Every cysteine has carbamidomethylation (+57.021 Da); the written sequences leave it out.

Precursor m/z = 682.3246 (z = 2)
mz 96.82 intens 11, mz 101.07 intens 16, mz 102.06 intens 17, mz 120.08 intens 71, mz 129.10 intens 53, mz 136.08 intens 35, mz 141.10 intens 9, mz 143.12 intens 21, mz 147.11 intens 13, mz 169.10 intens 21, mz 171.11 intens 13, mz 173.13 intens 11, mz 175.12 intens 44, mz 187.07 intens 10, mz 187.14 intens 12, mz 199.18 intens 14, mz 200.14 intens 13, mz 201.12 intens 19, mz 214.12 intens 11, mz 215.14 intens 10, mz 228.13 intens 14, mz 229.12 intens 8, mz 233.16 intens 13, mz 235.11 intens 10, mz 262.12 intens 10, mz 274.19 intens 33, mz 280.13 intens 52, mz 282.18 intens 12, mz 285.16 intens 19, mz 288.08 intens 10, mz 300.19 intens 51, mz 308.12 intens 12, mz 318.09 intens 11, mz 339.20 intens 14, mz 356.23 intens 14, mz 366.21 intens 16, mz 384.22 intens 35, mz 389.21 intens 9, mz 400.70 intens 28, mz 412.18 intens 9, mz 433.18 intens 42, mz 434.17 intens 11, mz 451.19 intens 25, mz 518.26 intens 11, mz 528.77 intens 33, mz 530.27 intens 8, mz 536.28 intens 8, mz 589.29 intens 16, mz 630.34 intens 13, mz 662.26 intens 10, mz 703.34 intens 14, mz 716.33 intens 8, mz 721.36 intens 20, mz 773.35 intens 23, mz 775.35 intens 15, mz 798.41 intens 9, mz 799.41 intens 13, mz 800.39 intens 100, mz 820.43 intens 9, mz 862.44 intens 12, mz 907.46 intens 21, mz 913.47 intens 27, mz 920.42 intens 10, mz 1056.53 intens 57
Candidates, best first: none found

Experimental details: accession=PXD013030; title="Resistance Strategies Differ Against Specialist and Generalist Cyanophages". Proteins extracted in 2% SDC with sonication, reduced, alkylated and digested twice with trypsin, desalted on C18 tips; label-free reverse-phase nanoLC (180 min gradient) on a Q Exactive Plus, positive mode, top-10 HCD. The sample: organism: Synechococcus; treatment: cyanophage infection. The sample was digested using trypsin. Fragmentation type: HCD.